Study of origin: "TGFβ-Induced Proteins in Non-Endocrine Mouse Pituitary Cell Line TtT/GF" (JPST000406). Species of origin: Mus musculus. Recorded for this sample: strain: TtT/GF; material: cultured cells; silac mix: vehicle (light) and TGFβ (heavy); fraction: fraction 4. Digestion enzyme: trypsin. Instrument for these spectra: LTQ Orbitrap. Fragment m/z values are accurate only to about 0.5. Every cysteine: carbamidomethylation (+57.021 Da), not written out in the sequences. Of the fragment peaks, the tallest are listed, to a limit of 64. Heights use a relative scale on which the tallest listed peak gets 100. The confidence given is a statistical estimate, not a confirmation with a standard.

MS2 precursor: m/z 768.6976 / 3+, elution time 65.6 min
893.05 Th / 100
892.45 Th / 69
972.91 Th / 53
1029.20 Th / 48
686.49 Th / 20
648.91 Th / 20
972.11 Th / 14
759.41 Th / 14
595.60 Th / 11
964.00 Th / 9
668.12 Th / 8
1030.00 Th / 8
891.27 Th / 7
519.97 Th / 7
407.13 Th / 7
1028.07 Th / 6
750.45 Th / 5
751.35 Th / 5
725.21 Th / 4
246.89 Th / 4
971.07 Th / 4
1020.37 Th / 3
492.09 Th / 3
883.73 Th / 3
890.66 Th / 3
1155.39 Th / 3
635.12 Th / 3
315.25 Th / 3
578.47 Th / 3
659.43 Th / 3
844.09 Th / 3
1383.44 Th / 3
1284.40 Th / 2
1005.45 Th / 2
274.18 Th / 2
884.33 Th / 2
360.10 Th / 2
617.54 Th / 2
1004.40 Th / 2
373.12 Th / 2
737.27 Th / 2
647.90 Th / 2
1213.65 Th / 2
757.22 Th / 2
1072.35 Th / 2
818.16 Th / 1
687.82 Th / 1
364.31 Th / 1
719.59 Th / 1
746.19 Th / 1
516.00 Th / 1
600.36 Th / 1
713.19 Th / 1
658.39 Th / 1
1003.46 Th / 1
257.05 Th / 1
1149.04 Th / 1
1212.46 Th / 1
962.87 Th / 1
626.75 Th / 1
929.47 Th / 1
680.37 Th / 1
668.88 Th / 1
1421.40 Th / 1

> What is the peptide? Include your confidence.
1. FVLCPECENPETDLHVNPK[Label:13C(6)] (secure, 99%)

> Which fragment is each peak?
578.47 (y10(2+)), 893.05 (y15(2+)), 595.60 (y15(3+)), 972.91 (y16(2+)), 648.91 (y16(3+)), 1029.20 (y17(2+)), 360.10 (b3), 617.54 (b5), 971.07 (b16(2+)), 1028.07 (b17(2+)), 964.00 (y16-H2O(2+))

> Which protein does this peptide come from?
Eukaryotic translation initiation factor 5 (Eif5, P59325), residues 96 to 114.

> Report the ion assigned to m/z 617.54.
The signal at m/z 617.54 corresponds to b5, namely the first 5 residues (FVLCP), charge 1+.

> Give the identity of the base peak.
The ion y15(2+) gives the peak at m/z 893.05; it corresponds to the last 15 residues (PECENPETDLHVNPK), charge 2+.

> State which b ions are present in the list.
b3, b5, b16 and b17.